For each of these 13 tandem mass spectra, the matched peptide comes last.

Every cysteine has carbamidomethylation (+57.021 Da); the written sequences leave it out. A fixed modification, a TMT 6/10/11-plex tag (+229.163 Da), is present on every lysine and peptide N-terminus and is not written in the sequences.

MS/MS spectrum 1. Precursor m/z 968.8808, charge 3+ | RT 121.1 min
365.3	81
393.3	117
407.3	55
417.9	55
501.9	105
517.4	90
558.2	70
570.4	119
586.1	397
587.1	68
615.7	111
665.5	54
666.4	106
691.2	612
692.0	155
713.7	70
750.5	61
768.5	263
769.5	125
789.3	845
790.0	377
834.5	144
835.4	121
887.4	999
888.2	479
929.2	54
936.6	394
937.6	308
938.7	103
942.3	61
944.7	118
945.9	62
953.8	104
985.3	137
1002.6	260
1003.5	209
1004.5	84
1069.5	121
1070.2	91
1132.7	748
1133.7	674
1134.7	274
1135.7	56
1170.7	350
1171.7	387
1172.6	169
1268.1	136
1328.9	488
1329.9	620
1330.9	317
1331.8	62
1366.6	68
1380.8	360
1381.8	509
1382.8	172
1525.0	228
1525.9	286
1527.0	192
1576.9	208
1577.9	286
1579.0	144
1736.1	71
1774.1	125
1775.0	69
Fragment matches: {"y6": 666.4, "y8 +PA": 834.5, "y8++": 417.9, "y10 +PA": 1002.6, "y10++": 501.9, "y12 +PA": 1170.7, "y14 +PL": 1380.8, "y14++": 691.2, "y16 +PV": 1576.9, "y16++": 789.3, "y18++ +PV": 887.4, "y20++ +PV": 985.3, "y22++ +PA": 1069.5, "b4": 570.4, "b6 +PT": 768.5, "b9++ +PAP": 517.4, "b10 +V": 1132.7, "b12 +PV": 1328.9, "b14 +PV": 1525.0, "b6-H2O": 750.5, "y12++ or y18-H2O+++": 586.1, "b8 or y19++": 936.6, "b6 M+1": 769.5, "y10 M+1": 1003.5, "b10 M+1": 1133.7}
Putative IDs:
1) AAPTPTPAPVPVPVPLPAPAPAPHGEAR | probable
Mods: only the fixed ones
Calculated monoisotopic mass: 2903.6224 Da
Source protein: Msx2-interacting protein (SPEN, Q96T58)
Organism: Homo sapiens
Measured neutral mass: 2903.621 Da

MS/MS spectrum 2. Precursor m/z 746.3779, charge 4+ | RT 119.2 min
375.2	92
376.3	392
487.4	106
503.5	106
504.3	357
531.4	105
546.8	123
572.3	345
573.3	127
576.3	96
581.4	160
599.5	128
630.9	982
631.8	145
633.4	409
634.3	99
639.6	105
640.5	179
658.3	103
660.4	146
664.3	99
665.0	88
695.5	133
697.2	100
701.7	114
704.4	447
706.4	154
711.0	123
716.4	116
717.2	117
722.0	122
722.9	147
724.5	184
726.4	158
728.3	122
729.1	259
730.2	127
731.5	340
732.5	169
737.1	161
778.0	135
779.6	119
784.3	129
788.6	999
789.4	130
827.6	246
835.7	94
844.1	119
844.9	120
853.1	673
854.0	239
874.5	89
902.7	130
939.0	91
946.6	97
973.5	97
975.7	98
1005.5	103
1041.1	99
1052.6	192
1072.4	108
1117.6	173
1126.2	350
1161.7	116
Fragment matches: {"y1 +K": 376.3, "y2 +Q": 504.3, "y3 +E": 633.4, "y4 +V": 732.5, "y10++": 731.5, "y11++ +N": 788.6, "y12++ +E": 853.1, "y13++ +V": 902.7, "b3 +TTV": 531.4, "b4 +E": 660.4, "b7 +TED": 1005.5, "b11++": 704.4, "b14++ +NPE": 874.5, "b17++ +QDL": 1052.6, "b18++ +F": 1126.2, "b11-H2O++": 695.5, "y3 M+1": 634.3}
Putative IDs:
1) TTVETEDSSVENPEQDLFVEQK | confident
Mods: only the fixed ones
Calculated monoisotopic mass: 2981.4759 Da
Source protein: Microtubule-actin cross-linking factor 1, isoforms 1/2/3/4/5 (MACF1, Q9UPN3)
Organism: Homo sapiens
Measured neutral mass: 2981.482 Da

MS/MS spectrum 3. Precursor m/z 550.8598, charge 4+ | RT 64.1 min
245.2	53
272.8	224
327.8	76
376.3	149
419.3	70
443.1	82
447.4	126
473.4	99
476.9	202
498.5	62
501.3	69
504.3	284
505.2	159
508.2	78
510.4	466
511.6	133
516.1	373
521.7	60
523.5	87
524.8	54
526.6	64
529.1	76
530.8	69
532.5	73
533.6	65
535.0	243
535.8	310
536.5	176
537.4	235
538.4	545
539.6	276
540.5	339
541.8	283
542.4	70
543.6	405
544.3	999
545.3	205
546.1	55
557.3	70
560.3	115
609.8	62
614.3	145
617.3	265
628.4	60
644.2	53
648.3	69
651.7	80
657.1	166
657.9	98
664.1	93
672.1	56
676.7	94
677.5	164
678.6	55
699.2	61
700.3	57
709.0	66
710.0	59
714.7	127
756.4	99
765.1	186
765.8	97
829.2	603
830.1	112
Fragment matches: {"y1 +K": 376.3, "y2 +A": 447.4, "y3 +P": 544.3, "y3++": 272.8, "y7++": 473.4, "b3++ +KTK": 523.5, "b6++ +PLA": 664.1, "b7++ +T": 714.7, "b7+++": 476.9, "b8++ +T": 765.1, "b8+++": 510.4, "b9++ +Q": 829.2, "y3 M+1": 545.3}
Putative IDs:
1) KTKPLATTQPAK | confident
Mods: only the fixed ones
Calculated monoisotopic mass: 2199.4126 Da
Source protein: Microtubule-associated protein 4 (MAP4, P27816)
Organism: Homo sapiens
Measured neutral mass: 2199.410 Da

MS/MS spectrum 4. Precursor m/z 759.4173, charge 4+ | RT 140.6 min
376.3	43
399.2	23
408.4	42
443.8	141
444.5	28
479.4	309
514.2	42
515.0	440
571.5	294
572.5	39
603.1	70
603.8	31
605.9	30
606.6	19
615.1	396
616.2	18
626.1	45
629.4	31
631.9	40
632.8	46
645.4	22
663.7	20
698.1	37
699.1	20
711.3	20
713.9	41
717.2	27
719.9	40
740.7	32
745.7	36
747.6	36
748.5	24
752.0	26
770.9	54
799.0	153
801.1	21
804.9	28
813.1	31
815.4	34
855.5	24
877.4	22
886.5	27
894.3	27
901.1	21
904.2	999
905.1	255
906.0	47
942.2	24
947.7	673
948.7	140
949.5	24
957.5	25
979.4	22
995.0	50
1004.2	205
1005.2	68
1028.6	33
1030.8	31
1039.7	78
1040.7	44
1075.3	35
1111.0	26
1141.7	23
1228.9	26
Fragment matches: {"y1 +K": 376.3, "y13++": 799.0, "y15++ +PL": 904.2, "y16++ +S": 947.7, "y17++ +L": 1004.2, "y18++ +A": 1039.7, "y19++ +A": 1075.3, "b4": 629.4, "b6 +SV": 815.4, "b7 +A": 886.5, "b7++": 443.8, "b8 +A": 957.5, "b8++": 479.4, "b9 +A": 1028.6, "b9++": 515.0, "b10 +L": 1141.7, "b10++": 571.5, "b11 +S": 1228.9, "b11++": 615.1}
Putative IDs:
1) NVGESVAAALSPLGIEVDIDVEHGGK | confident
Mods: only the fixed ones
Calculated monoisotopic mass: 3033.6388 Da
Source protein: Sequestosome-1 (SQSTM1, Q13501)
Organism: Homo sapiens
Measured neutral mass: 3033.640 Da

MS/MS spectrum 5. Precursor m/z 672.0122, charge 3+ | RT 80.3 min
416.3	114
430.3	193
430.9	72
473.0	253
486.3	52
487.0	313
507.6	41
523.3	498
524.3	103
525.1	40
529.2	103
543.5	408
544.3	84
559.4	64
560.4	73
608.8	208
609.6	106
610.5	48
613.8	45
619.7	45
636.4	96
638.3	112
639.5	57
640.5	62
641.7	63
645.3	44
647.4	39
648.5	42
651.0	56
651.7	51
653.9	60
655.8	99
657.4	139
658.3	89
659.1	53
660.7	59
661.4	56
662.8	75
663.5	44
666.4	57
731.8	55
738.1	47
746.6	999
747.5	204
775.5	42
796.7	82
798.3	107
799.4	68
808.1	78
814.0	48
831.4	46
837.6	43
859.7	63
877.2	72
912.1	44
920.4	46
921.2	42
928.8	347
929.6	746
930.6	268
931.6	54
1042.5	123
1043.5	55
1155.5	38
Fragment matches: {"y4": 523.3, "y5 +D": 638.3, "y6 +C": 798.3, "y7 +M": 929.6, "y8 +L": 1042.5, "y9 +L": 1155.5, "b4": 859.7, "b4++": 430.3, "b5++ +L": 487.0, "b6++ +L": 543.5, "b7++ +M": 608.8, "b9++ +CD": 746.6, "b11++ +TC": 877.2, "b2-NH3": 657.4, "a1": 559.4, "y4 M+1": 524.3, "y6 M+1": 799.4, "y7 M+1": 930.6, "y8 M+1": 1043.5}
Putative IDs:
1) KSGQLLMCDTCSR | confident
Mods: only the fixed ones
Calculated monoisotopic mass: 2013.0211 Da
Source protein: PHD finger protein 21A (PHF21A, Q96BD5)
Organism: Homo sapiens
Measured neutral mass: 2013.015 Da

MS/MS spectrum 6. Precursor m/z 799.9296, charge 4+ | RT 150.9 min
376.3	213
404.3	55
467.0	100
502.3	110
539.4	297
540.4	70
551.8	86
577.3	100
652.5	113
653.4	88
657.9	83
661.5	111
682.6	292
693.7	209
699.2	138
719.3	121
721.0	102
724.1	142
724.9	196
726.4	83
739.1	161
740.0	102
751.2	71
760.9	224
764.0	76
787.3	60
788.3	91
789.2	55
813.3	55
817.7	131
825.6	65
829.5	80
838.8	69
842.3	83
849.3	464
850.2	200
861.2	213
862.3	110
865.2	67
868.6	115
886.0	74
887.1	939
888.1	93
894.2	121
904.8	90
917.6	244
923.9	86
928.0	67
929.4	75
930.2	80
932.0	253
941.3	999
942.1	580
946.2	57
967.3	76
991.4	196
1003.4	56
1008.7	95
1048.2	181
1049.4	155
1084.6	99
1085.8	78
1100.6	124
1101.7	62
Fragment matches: {"y3 +QTR": 404.3, "y10++": 760.9, "y12++ +LS": 861.2, "y13++ +I": 917.6, "y14++ +F": 991.4, "y15++ +N": 1048.2, "b3 +VFT": 577.3, "b11++": 739.1, "y7-H2O": 1100.6, "b8-H2O": 1084.6, "y6++ or b7++": 502.3, "y7-H2O M+1": 1101.7}
Putative IDs:
1) VFTPEEAVNFILSCLEDEKIQTR | probable
Mods: only the fixed ones
Calculated monoisotopic mass: 3195.6891 Da
Source protein: Integrin-linked kinase-associated serine/threonine phosphatase 2C (ILKAP, Q9H0C8)
Organism: Homo sapiens
Measured neutral mass: 3195.689 Da

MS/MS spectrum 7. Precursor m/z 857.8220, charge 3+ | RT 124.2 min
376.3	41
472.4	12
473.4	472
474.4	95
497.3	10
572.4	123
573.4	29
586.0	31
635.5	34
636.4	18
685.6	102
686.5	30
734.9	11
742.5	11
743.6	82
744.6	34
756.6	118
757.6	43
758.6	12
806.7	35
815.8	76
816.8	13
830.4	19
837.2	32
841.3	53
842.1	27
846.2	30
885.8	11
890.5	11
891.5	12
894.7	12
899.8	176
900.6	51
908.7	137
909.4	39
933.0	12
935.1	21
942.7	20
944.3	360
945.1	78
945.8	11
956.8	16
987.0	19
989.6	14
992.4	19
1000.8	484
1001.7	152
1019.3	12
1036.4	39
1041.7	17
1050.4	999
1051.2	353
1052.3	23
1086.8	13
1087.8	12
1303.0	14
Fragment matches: {"y1 +K": 376.3, "y2 +P": 473.4, "y3 +V": 572.4, "y4 +L": 685.6, "y5 +A": 756.6, "b8++": 586.0, "b9++ +V": 635.5, "b11++ +TD": 743.6, "b15++": 908.7, "b16++ +A": 944.3, "b17++ +L": 1000.8, "b18++ +V": 1050.4, "b13-H2O++": 806.7, "b15-H2O++": 899.8, "b16-H2O++": 935.1, "y2 M+1": 474.4, "y3 M+1": 573.4, "y4 M+1": 686.5, "y5 M+1": 757.6}
Putative IDs:
1) LNTLAHYQVTDGSSVALVPK | confident
Mods: only the fixed ones
Calculated monoisotopic mass: 2570.4474 Da
Source protein: Plexin-A1 (PLXNA1, Q9UIW2)
Organism: Homo sapiens
Measured neutral mass: 2570.444 Da

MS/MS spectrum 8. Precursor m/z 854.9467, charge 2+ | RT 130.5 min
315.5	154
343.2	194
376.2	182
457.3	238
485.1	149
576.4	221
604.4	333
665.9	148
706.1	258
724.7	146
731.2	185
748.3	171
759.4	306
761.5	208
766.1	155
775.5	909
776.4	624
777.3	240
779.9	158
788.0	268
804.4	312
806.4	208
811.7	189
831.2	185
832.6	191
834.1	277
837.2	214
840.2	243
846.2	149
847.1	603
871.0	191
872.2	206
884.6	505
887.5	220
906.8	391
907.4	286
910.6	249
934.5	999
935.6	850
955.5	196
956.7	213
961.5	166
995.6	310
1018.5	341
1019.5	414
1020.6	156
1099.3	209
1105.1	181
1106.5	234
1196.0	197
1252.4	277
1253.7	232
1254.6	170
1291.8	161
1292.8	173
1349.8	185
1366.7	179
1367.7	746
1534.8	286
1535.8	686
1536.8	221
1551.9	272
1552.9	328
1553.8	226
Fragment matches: {"y6": 775.5, "y8 +GE": 961.5, "y9 +G": 1018.5, "y12 +NFS": 1366.7, "b1 +I": 343.2, "b2 +N": 457.3, "b3 +F": 604.4, "b5 +SG": 748.3, "b7 +GE": 934.5, "b10 +PFL": 1291.8, "b12 +QD": 1534.8, "y7-NH3": 887.5, "a3": 576.4, "precursor-H2O++": 846.2}
Putative IDs:
1) INFSGGEPFLQDR | confident
Mods: only the fixed ones
Calculated monoisotopic mass: 1707.8783 Da
Source protein: S-adenosylmethionine-dependent nucleotide dehydratase RSAD2 (RSAD2, Q8WXG1)
Organism: Homo sapiens
Measured neutral mass: 1707.879 Da

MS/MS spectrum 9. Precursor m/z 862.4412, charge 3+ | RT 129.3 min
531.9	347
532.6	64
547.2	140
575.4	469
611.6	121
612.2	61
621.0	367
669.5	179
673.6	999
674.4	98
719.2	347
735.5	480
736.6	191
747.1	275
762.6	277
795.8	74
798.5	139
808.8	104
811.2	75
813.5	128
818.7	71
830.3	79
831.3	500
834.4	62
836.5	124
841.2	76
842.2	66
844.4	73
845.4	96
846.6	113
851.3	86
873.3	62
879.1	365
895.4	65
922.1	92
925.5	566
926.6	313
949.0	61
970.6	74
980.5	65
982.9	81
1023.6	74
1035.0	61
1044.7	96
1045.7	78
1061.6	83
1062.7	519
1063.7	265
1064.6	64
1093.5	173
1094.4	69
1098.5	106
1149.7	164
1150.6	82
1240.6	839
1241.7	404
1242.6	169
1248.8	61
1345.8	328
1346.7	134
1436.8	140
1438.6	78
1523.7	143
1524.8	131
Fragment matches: {"y4": 735.5, "y5 +T": 836.5, "y7 +PE": 1062.7, "y7++": 531.9, "y8 +S": 1149.7, "y8++": 575.4, "y9 +V": 1248.8, "y10 +P": 1345.8, "y10++": 673.6, "y11++ +F": 747.1, "y13++ +PA": 831.3, "b8": 1093.5, "b9 +F": 1240.6, "b9++": 621.0, "b10++ +P": 669.5, "b11 +V": 1436.8, "b11++": 719.2, "b12 +S": 1523.7, "b12++": 762.6, "b13++ +P": 811.2, "y7-H2O": 1044.7, "y17-H2O++": 1061.6, "y4 M+1": 736.6, "y7 M+1": 1063.7, "b8 M+1": 1094.4, "y8 M+1": 1150.6, "b9 M+1": 1241.7, "y10 M+1": 1346.7, "b12 M+1": 1524.8}
Putative IDs:
1) ESMCSTPAFPVSPETPYVK | probable
Mods: only the fixed ones
Calculated monoisotopic mass: 2584.2959 Da
Source protein: Tensin-3 (TNS3, Q68CZ2)
Organism: Homo sapiens
Measured neutral mass: 2584.302 Da

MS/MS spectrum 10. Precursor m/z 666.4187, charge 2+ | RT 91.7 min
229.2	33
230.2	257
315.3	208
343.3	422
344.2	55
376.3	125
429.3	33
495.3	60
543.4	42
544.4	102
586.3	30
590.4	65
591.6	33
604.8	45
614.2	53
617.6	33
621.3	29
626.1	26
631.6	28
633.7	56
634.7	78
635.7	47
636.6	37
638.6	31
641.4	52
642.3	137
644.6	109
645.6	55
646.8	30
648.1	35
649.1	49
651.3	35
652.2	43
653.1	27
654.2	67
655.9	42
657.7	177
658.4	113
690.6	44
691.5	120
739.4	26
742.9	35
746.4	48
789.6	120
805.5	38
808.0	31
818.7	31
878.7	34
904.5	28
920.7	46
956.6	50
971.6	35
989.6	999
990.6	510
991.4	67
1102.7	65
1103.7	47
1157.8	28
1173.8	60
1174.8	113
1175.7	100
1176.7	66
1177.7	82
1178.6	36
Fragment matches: {"y1 +K": 376.3, "y3 +TL": 590.4, "y4 +T": 691.5, "y5 +N": 805.5, "y7 +PS": 989.6, "y7++": 495.3, "b1 +I": 343.3, "b4 +PSN": 641.4, "b7 +TTL": 956.6, "y7-H2O": 971.6, "a1": 315.3, "precursor-H2O++": 657.7, "y3 M+1": 591.6, "y7 M+1": 990.6}
Putative IDs:
1) IPSNTTLK | probable
Mods: only the fixed ones
Calculated monoisotopic mass: 1330.8226 Da
Source protein: Ubiquitin carboxyl-terminal hydrolase 33 (USP33, Q8TEY7)
Organism: Homo sapiens
Measured neutral mass: 1330.823 Da

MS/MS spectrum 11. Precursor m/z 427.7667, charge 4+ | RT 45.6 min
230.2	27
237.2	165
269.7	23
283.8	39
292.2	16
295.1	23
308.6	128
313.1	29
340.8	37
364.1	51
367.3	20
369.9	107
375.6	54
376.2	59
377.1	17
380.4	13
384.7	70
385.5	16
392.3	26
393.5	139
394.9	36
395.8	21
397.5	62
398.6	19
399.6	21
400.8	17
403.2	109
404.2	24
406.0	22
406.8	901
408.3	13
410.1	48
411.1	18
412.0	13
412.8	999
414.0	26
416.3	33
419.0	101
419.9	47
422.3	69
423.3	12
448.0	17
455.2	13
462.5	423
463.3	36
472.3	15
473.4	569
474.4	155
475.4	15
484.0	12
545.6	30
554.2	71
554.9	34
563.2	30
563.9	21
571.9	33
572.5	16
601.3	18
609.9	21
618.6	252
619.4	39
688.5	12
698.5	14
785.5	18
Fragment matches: {"y1 +K": 376.2, "y2 +P": 473.4, "y2++": 237.2, "y5++ +PSQ": 393.5, "y6++ +K": 571.9, "b1 +H": 367.3, "b4++ +AQK": 462.5, "b4+++": 308.6, "b6+++ +PS": 369.9, "b7++ +Q": 618.6, "b7+++": 412.8, "y1 M+1": 377.1, "y2 M+1": 474.4}
Putative IDs:
1) HAQKPSQPK | confident
Mods: only the fixed ones
Calculated monoisotopic mass: 1707.0400 Da
Source protein: Probable RNA-binding protein 19 (RBM19, Q9Y4C8)
Organism: Homo sapiens
Measured neutral mass: 1707.038 Da

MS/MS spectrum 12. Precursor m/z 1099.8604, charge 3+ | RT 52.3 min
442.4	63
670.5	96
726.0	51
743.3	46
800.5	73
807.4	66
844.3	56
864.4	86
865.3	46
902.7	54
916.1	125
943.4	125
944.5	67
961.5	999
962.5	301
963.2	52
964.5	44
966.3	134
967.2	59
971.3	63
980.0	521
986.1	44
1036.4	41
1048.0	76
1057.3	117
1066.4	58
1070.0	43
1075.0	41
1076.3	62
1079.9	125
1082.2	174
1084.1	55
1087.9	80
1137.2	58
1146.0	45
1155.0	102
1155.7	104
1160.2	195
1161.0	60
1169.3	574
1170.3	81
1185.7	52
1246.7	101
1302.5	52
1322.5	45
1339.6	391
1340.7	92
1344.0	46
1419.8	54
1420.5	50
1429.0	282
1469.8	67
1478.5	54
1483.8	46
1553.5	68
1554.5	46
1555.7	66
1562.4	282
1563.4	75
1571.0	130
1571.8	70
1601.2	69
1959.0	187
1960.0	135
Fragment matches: {"y8": 807.4, "y9 +G": 864.4, "y10 +P": 961.5, "y12 +SH": 1185.7, "y14 +PG": 1339.6, "y14++": 670.5, "y31++": 1429.0, "b2 +LV": 442.4, "b15++": 800.5, "b16++ +S": 844.3, "b18++ +GS": 916.1, "b19 +Q": 1959.0, "b23++": 1169.3, "b32++": 1562.4, "y10-H2O": 943.4, "y14-NH3": 1322.5, "y31-H2O++": 1419.8, "b23-H2O++": 1160.2, "b19++ or b30+++": 980.0, "y9 M+1": 865.3, "y10 M+1": 962.5, "y14 M+1": 1340.7, "b19 M+1": 1960.0}
Putative IDs:
1) LVPRPGSGSSSGSSNSGSQPGSHPGSQSGSGER | probable
Mods: only the fixed ones
Calculated monoisotopic mass: 3296.5569 Da
Source protein: Mitogen-activated protein kinase kinase kinase kinase 4 (MAP4K4, O95819)
Organism: Homo sapiens
Measured neutral mass: 3296.559 Da

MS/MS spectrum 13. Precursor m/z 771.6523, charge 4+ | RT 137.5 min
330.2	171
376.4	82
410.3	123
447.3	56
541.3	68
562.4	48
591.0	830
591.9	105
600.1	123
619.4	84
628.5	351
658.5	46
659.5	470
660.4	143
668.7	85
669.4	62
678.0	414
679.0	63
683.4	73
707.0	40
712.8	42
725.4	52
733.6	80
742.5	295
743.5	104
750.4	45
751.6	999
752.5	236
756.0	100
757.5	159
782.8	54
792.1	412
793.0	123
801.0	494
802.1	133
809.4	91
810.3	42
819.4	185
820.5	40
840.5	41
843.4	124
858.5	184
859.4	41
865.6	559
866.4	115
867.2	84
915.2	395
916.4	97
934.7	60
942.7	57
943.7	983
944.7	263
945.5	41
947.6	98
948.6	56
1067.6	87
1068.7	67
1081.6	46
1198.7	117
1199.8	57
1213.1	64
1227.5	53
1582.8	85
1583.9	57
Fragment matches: {"y1 +K": 376.4, "y2 +A": 447.3, "y3 +D": 562.4, "y4 +P": 659.5, "y4++": 330.2, "y5 +C": 819.4, "y5++": 410.3, "y11++": 751.6, "y12++ +V": 801.0, "y13++ +E": 865.6, "y14++ +V": 915.2, "y15++ +G": 943.7, "b5": 757.5, "b6 +T": 858.5, "b10": 1198.7, "b10++": 600.1, "b11++ +G": 628.5, "b12++ +V": 678.0, "b13++ +E": 742.5, "b14 +V": 1582.8, "b14++": 792.1, "b17++ +PDV": 947.6, "b21++": 1213.1, "y15-H2O++": 934.7, "b9-H2O": 1081.6, "b13-H2O++": 733.6, "y4 M+1": 660.4, "y5 M+1": 820.5, "b6 M+1": 859.4, "b10 M+1": 1199.8, "b14 M+1": 1583.9}
Putative IDs:
1) LEGDLTGPSVGVEVPDVELECPDAK | confident
Mods: only the fixed ones
Calculated monoisotopic mass: 3082.5786 Da
Source protein: Neuroblast differentiation-associated protein AHNAK (AHNAK, Q09666)
Organism: Homo sapiens
Measured neutral mass: 3082.580 Da

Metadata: The analysed material came from Homo sapiens. The digestion used trypsin. The instrument in this experiment was Orbitrap Fusion; ions were fragmented by CID. Expect fragment mass errors of up to 0.5 m/z.